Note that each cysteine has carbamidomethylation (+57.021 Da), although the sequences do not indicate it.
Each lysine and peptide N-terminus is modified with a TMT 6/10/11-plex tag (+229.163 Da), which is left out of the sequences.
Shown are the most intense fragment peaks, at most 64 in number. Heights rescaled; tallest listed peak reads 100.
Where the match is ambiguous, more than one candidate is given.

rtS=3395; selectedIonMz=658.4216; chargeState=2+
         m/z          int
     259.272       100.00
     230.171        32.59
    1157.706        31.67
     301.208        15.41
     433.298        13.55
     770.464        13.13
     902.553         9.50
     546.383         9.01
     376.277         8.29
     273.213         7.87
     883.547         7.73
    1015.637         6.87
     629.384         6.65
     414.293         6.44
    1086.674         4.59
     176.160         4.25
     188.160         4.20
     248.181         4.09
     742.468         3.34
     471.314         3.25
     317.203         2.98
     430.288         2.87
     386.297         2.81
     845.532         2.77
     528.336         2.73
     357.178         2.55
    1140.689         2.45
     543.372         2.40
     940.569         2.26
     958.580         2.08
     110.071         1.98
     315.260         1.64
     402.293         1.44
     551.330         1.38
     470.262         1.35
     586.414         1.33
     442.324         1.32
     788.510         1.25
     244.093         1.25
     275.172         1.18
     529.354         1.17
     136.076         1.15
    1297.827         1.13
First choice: ALGGEIIGK
ID confidence: 0.99
Modified residues: only the fixed ones; Matched intensity: 46%; Bonds covered: 7 of 8; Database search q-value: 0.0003; Protein's organism: Bacillus subtilis; Residues whose order the peaks leave open: E5-I6
Interpreted peaks: 376.277 = y1+ +K, 433.298 = y2+ +G, 546.383 = y3+ +I, 788.510 = y5+ +EI, 845.532 = y6+ +G, 902.553 = y7+ +G, 1015.637 = y8+ +L, 301.208 = b1+ +A, 414.293 = b2+ +L, 471.314 = b3+ +G, 528.336 = b4+ +G, 770.464 = b6+ +EI, 883.547 = b7+ +I, 940.569 = b8+ +G, 529.354 = y3-NH3+, 273.213 = a1+, 386.297 = a2+, 742.468 = a6+, 244.093 = internal-GGE, 357.178 = internal-LGGE, 230.171 = whole tag

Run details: Source organism: Bacillus subtilis PY79. The sample: strain: PY79; material: mature spores; extract: high pH reversed-phase peptide fraction; fraction: 5. Digested with trypsin. The spectra were recorded on Orbitrap Fusion.